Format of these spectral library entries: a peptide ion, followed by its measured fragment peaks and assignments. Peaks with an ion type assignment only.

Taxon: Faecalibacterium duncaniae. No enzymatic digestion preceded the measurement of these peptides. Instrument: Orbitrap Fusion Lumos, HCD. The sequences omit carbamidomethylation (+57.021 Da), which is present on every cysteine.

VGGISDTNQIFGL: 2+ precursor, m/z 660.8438
- 101.071  5 "imm Q"
- 120.081  100 "imm F"
- 132.102  30 "y(1)+"
- 157.098  5 "b(2)+"
- 171.113  6 "y(2)-H2O+"
- 177.103  8 "int(FG-CO)"
- 189.124  58 "y(2)+"
- 205.098  36 "int(FG)"
- 214.119  12 "b(3)+"
- 233.166  7 "int(IF-CO)"
- 243.110  8 "int(NQ)"
- 261.161  7 "int(IF)"
- 299.209  20 "a(4)+"
- 318.182  5 "y(3)-H2O+"
- 327.204  10 "b(4)+"
- 336.193  40 "y(3)+"
- 344.158  7 "int(TNQ)"
- 356.195  5 "int(NQI)"
- 459.186  6 "int(DTNQ)"
- 529.264  9 "b(6)+"
- 612.301  5 "b(7)-H2O+"
- 630.312  8 "b(7)+"
- 744.356  10 "b(8)+"
- 844.420  4 "a(9)+"
- 854.405  17 "b(9)-H2O+"
- 855.391  24 "b(9)-NH3+"
- 872.415  67 "b(9)+"
- 957.504  5 "a(10)+"
- 967.488  9 "b(10)-H2O+"
- 968.476  11 "b(10)-NH3+"
- 985.499  24 "b(10)+"
Confidence in the match: 0.99

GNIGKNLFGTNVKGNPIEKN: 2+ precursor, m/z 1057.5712
- 172.072  58 "b(2)+"
- 186.124  49 "int(GK)"
- 257.162  20 "a(3)+"
- 261.157  61 "y(2)+"
- 285.157  30 "b(3)+"
- 299.209  17 "int(IGK)"
- 325.152  19 "b(4)-NH3+"
- 340.188  25 "int(PIE)"
- 342.179  28 "b(4)+"
- 372.189  19 "y(3)-H2O+"
- 390.200  36 "y(3)+"
- 413.252  15 "int(NIGK)"
- 468.284  28 "int(PIEK)"
- 470.274  18 "b(5)+"
- 566.307  20 "b(6)-H2O+"
- 567.293  25 "b(6)-NH3+"
- 584.318  51 "b(6)+"
- 600.338  89 "y(5)+"
- 669.406  16 "a(7)+"
- 680.376  18 "b(7)-NH3+"
- 697.402  51 "b(7)+"
- 771.403  46 "y(7)+"
- 827.446  18 "b(8)-NH3+"
- 844.471  35 "b(8)+"
- 899.498  38 "y(8)+"
- 915.499  20 "y(17)++"
- 916.003  26 "y(17)++ iso1"
- 927.499  15 "b(18)++"
- 928.003  20 "b(18)++ iso1"
- 991.549  30 "b(19)++"
- 992.051  42 "b(19)++ iso1"
- 998.567  14 "y(9)+"
- 1049.064  100 "p-NH3++"
- 1112.609  21 "y(10)+"
- 1213.656  17 "y(11)+"
- 1215.654  23 "b(12)+"
- 1253.658  19 "y(12)-NH3+"
- 1270.680  87 "y(12)+"
- 1343.749  20 "b(13)+"
- 1344.749  22 "b(13)+ iso1"
- 1417.749  92 "y(13)+"
- 1497.791  19 "b(15)-NH3+"
- 1512.823  19 "y(14)-H2O+"
- 1513.816  22 "y(14)-NH3+"
- 1514.812  68 "b(15)+"
- 1530.831  35 "y(14)+"
- 1627.854  18 "y(15)-NH3+"
- 1644.876  56 "y(15)+"
- 1724.951  15 "b(17)+"
- 1725.955  18 "b(17)+ iso1"
Confidence in the match: 0.99